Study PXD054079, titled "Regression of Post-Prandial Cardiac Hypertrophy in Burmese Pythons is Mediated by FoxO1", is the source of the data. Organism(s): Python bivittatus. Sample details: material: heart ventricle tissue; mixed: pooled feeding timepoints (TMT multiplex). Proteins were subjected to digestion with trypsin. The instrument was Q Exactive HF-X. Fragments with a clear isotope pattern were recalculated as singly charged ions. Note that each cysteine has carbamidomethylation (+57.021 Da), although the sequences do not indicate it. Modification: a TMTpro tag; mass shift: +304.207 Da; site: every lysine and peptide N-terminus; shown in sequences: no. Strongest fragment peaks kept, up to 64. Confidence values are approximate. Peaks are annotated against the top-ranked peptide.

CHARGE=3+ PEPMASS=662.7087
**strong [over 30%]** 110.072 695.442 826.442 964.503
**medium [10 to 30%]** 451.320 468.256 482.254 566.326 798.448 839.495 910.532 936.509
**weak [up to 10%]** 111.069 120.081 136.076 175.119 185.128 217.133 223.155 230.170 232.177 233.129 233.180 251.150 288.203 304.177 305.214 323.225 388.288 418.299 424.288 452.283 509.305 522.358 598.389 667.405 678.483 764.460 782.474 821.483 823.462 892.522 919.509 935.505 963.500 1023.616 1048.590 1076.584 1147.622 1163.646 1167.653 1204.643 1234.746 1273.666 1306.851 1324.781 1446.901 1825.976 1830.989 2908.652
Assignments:
- 451.320: y1
- 598.389: y2
- 695.442: y3
- 782.474: y4
- 839.495: y5
- 910.532: y6
- 1023.616: y7
- 452.283: b1
- 509.305: b2
- 566.326: b3
- 826.442: b5
- 963.500: b6
- 482.254: b6++
- 1076.584: b7
- 1147.622: b8
- 1204.643: b9
- 764.460: y4-H2O
- 821.483: y5-H2O
- 892.522: y6-H2O
- 1273.666: b10-H2O
- 424.288: a1
- 798.448: a5
- 935.505: a6
- 1048.590: a7
- 185.128: int. IA
- 223.155: int. HI-CO
- 251.150: int. HI
- 110.072: H immonium
- 120.081: F immonium
- 136.076: Y immonium
- 305.214: cleaved tag
Proposed sequence: FGGPYHIAGSPFK [secure, 99%]
Molecular formula: C83[13C]14H142N18[15N]4O22; Calculated monoisotopic mass: 1985.1020 Da; Precursor error: +1.1 ppm; Share of listed intensity explained: 79%; Backbone bonds with an ion: 11 of 12; Protein: Filamin-A isoform X1 (FLNA, A0A9F2N943); Residues: 2509-2521; Organism: Python bivittatus; Precursor neutral mass: 1985.104 Da